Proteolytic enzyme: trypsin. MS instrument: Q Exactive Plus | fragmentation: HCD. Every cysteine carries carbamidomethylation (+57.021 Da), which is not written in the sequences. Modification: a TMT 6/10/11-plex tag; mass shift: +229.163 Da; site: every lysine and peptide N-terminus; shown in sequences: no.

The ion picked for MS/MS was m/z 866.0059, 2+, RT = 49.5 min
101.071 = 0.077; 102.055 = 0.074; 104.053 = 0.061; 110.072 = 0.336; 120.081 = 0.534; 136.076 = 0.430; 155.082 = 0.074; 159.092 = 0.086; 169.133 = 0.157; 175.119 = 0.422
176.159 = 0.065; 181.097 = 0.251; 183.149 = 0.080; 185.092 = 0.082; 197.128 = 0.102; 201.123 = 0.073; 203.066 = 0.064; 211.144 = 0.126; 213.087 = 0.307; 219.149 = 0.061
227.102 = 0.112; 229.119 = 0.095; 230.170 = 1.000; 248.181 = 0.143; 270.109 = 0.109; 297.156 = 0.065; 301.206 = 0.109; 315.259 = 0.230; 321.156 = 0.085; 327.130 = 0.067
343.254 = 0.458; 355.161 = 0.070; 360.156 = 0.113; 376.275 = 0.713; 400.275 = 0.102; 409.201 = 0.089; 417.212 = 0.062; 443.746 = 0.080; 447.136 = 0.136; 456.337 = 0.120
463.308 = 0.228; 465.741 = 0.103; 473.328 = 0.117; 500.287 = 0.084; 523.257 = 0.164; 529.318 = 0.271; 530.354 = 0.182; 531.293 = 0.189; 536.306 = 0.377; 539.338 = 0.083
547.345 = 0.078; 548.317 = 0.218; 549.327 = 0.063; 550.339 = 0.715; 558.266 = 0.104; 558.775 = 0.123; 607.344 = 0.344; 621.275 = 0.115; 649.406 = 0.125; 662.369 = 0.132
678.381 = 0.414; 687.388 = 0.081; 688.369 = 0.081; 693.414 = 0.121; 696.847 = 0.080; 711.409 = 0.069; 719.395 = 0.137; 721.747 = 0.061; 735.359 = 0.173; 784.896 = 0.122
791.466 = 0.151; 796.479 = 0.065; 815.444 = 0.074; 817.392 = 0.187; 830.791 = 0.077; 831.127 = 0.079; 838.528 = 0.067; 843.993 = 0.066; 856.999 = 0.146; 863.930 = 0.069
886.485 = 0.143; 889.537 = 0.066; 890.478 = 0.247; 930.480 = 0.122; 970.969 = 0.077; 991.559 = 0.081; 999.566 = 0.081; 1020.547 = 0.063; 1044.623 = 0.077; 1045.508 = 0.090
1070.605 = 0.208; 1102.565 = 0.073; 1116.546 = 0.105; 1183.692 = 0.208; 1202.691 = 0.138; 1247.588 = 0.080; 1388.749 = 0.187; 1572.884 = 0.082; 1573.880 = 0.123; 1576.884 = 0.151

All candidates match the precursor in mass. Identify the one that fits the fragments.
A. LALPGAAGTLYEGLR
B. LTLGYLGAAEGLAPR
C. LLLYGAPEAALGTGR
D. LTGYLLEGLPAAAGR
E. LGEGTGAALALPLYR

Answer: E

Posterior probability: 99%
Fragment ions:
| m/z | ion |
|---|---|
| 102.055 | Imm-E |
| 136.076 | Imm-Y |
| 175.119 | y1 |
| 230.170 | whole tag |
| 315.259 | a1 |
| 321.156 | y2-NH3 |
| 343.254 | b1 |
| 400.275 | b2 |
| 529.318 | b3 |
| 531.293 | y4-NH3 |
| 548.317 | y4 |
| 687.388 | b5 |
| 815.444 | b7 |
| 856.999 | precursor-H2O++ |
| 886.485 | b8 |
| 999.566 | b9 |
| 1044.623 | y10 |
| 1070.605 | b10 |
| 1183.692 | b11 |
| 1202.691 | y12 |
| 1388.749 | y14 |
Probably co-isolated: EM(+15.99)DPVIDAMSDEDLLAACK (3+), giving y1 376.275, y2 536.306, y3 607.344, b3 621.275, y4 678.381, y5 791.466, b5 817.392, b6 930.480, b7 1045.508, b8 1116.546, b9 1247.588